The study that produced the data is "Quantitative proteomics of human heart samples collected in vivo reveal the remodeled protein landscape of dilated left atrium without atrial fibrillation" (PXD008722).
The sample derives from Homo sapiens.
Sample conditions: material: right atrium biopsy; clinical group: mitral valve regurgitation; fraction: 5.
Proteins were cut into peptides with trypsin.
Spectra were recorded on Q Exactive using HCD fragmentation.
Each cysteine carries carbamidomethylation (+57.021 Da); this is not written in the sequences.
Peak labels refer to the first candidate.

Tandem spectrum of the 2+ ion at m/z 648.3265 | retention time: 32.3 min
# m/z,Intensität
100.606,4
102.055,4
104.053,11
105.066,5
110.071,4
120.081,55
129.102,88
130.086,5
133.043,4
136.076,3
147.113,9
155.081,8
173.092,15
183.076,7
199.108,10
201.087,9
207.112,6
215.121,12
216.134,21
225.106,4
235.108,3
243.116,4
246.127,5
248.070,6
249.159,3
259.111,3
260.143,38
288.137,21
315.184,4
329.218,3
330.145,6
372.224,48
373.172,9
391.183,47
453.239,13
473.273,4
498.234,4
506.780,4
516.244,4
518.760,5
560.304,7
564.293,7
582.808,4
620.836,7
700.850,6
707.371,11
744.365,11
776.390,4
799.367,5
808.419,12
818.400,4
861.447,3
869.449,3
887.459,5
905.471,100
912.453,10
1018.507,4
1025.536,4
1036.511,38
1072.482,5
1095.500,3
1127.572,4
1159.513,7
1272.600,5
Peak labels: y1 147.11; y4 372.22; y5 473.27; y6 560.30; y7 707.37; y8 808.42; y9 905.47; y9^2 453.24; y10 1036.51; y10^2 518.76; y11^2 582.81; b2 260.14; b3 391.18; y1-18 129.10; y1-17 130.09; y9-18 887.46; y10-18 1018.51; b2-17 243.12; b3-18 373.17; internal PG 155.08; internal PT 199.11; internal FS-28 207.11; internal FS 235.11; internal MPT 330.15; Imm-M 104.05; Imm-F 120.08
Putative peptide: MKMPTFSTPGAK
Estimated probability: 0.99
Also possible: n/a
Mass error: -2.3 ppm | Measured neutral mass: 1294.638 Da | Order not shown by the fragments: P9-A11